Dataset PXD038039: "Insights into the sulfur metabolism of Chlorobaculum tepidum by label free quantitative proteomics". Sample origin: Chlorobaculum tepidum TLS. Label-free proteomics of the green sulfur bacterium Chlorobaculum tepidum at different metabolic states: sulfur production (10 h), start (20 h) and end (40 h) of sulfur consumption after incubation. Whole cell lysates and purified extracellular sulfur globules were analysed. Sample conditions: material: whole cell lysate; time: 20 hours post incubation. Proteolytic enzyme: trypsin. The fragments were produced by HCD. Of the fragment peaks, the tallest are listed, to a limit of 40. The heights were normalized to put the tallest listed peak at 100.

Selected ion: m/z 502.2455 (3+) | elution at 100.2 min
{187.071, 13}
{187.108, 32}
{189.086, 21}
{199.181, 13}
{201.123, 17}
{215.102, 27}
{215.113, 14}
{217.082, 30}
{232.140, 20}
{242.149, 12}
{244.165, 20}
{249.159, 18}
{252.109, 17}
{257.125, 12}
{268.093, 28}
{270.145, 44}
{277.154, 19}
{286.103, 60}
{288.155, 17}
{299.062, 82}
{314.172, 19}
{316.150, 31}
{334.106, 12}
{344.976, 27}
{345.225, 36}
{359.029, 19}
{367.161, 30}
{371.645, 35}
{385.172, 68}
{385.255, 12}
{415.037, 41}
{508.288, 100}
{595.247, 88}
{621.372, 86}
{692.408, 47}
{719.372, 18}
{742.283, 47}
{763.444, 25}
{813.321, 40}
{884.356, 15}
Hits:
- HNLDDM[Oxidation]AALYLGR, 99%
Mods: oxidation on M6
Molecular formula: C64H101N19O21S
Calculated monoisotopic mass: 1503.7140 Da
Bond coverage: 8 of 12
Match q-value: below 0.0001
Protein match: DNA polymerase I (polA, Q8KBW5)
Species: Chlorobaculum tepidum
Observed mass: 1503.715 Da
Residues the ladder does not order: H1-N2, L3-D5, G12-R13
Interpreted peaks: y2 = 232.140; y3 = 345.225; y4 = 508.288; y5 = 621.372; y6 = 692.408; y7 = 763.444; b2 = 252.109; b5 = 595.247; b6 = 742.283; b6(2+) = 371.645; b7 = 813.321; b8 = 884.356; y2-NH3 = 215.113; int LY-CO = 249.159; int LY = 277.154; int DM[Oxidation]A = 334.106